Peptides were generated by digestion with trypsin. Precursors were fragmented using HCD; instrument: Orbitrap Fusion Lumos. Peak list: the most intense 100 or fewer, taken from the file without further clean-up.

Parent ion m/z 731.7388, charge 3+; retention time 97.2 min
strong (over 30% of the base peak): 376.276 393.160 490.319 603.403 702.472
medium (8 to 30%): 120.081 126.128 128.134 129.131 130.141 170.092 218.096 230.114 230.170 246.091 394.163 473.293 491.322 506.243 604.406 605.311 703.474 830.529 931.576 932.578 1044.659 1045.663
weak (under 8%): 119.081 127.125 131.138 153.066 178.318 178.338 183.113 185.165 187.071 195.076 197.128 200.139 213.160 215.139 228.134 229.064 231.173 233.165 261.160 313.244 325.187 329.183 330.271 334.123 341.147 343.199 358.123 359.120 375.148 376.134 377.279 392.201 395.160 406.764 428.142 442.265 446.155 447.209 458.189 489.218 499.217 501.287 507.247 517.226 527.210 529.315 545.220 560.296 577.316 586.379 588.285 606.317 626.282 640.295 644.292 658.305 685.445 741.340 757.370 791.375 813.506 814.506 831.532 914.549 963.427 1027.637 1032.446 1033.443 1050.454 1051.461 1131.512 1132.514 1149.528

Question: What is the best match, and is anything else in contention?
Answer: NMFLVGEGDSVITQVLNK[TMT6plex] 0.90

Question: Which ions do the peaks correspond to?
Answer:
120.081 → imm. F
126.128 → reporter ion
127.125 → reporter ion
128.134 → reporter ion
129.131 → reporter ion
130.141 → reporter ion
131.138 → reporter ion
185.165 → LV-CO internal
187.071 → GE internal
197.128 → IT-H2O internal
200.139 → QV-CO internal
213.160 → LV internal
215.139 → IT internal
218.096 → a2
228.134 → QV internal
229.064 → b2-NH3
230.114 → TQ internal
230.170 → cleaved tag
231.173 → cleaved tag isotope
233.165 → FL-CO internal
246.091 → b2
261.160 → FL internal
325.187 → ITQ-H2O internal
329.183 → TQV internal
343.199 → ITQ internal
359.120 → GEGD internal
375.148 → b3-H2O
376.134 → b3-NH3
376.276 → y1
377.279 → y1 isotope
392.201 → MFL internal
393.160 → b3
394.163 → b3 isotope
442.265 → VITQ internal
473.293 → y2-NH3
489.218 → b4-NH3
490.319 → y2
491.322 → y2 isotope
506.243 → b4
507.247 → b4 isotope
577.316 → a5
586.379 → y3-NH3
588.285 → b5-NH3
603.403 → y3
604.406 → y3 isotope
605.311 → b5
606.317 → b5 isotope
685.445 → y4-NH3
702.472 → y4
703.474 → y4 isotope
791.375 → b7
813.506 → y5-NH3
814.506 → y5-NH3 isotope
830.529 → y5
831.532 → y5 isotope
914.549 → y6-NH3
931.576 → y6
932.578 → y6 isotope
963.427 → b9
1027.637 → y7-NH3
1032.446 → b10-H2O
1033.443 → b10-H2O isotope
1044.659 → y7
1045.663 → y7 isotope
1050.454 → b10
1051.461 → b10 isotope
1131.512 → b11-H2O
1132.514 → b11-H2O isotope
1149.528 → b11

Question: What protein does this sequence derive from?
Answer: PC4 and SFRS1-interacting protein (PSIP1, O75475), residues 425 to 442.